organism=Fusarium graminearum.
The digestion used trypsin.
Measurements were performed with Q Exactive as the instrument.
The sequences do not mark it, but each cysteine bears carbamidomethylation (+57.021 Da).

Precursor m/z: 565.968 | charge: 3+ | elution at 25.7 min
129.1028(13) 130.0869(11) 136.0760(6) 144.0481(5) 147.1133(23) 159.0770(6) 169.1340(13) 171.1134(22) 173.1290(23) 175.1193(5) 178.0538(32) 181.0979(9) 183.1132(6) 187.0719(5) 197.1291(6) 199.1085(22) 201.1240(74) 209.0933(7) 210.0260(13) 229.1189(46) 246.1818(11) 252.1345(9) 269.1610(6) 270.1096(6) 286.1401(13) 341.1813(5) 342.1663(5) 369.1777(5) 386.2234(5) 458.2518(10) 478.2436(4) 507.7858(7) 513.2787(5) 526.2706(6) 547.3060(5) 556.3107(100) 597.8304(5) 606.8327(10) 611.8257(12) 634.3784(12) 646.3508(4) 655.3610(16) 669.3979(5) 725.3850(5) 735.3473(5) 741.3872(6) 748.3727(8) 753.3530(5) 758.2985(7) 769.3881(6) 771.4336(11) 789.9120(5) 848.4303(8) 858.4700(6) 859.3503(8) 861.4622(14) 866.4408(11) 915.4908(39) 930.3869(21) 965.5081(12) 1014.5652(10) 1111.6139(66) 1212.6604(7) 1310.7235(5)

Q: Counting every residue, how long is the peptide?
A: 17 residues.

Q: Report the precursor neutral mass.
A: 1694.882 Da; that is (m/z − 1.00728) times 3.

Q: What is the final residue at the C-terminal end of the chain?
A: K, that is, lysine.

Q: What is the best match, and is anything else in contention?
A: VEGTPTPVGSHSTSIVK
Assignment confidence: 99%
Close rivals: none close

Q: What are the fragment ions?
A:
y1-H2O: 129.1028
y1-NH3: 130.0869
y1: 147.1133
int. GT: 159.0770
int. PV-CO: 169.1340
int. TP-CO: 171.1134
int. TP-H2O: 181.0979
int. EG: 187.0719
int. PV: 197.1291
int. TP: 199.1085
a2: 201.1240
b2: 229.1189
y2: 246.1818
b3: 286.1401
int. PVGS: 341.1813
b4-H2O: 369.1777
y7^2: 386.2234
y9^2: 458.2518
int. PVGSH: 478.2436
y10^2: 507.7858
y11-H2O^2: 547.3060
y11^2: 556.3107
y12-H2O^2: 597.8304
y12^2: 606.8327
y6: 634.3784
y13-H2O^2: 646.3508
y13^2: 655.3610
y15-H2O^2: 725.3850
y7: 771.4336
y16-H2O^2: 789.9120
y8: 858.4700
y9: 915.4908
y10: 1014.5652
y11: 1111.6139
y12: 1212.6604

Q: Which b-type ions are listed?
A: b2 and b3.